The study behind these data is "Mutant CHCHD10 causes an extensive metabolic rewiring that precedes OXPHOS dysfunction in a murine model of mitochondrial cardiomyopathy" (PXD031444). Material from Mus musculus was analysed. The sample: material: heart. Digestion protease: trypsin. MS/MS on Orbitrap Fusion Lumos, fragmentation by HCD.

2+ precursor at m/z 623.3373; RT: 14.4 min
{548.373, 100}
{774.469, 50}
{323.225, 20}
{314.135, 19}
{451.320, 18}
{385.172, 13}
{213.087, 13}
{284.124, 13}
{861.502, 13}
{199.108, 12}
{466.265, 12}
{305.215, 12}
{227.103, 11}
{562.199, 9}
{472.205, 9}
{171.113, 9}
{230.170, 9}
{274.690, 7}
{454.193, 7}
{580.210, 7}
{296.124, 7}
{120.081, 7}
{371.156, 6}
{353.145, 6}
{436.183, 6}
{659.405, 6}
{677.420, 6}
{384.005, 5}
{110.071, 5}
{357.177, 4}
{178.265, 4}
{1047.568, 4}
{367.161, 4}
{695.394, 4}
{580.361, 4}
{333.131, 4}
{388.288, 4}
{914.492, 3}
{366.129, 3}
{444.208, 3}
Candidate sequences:
1. TPDASPEPK[+304.2071] (confidence 0.99)
Modifications: a TMTpro tag on K9
Monoisotopic mass: 1244.6573 Da
Cleavages seen: 7 of 8
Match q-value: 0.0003
Taxon: Mus musculus
Order not fixed by the main ion series: T1-P2
Annotated peaks: 171.113: a2; 199.108: b2; 213.087: internal PD; 227.103: internal PE; 284.124: internal PDA; 296.124: b3-H2O; 305.215: tag ion; 314.135: b3; 357.177: a4; 367.161: b4-H2O; 371.156: internal PDAS; 385.172: b4; 444.208: a5; 451.320: y1; 454.193: b5-H2O; 472.205: b5; 548.373: y2; 659.405: y3-H2O; 677.420: y3; 774.469: y4; 861.502: y5; 1047.568: y7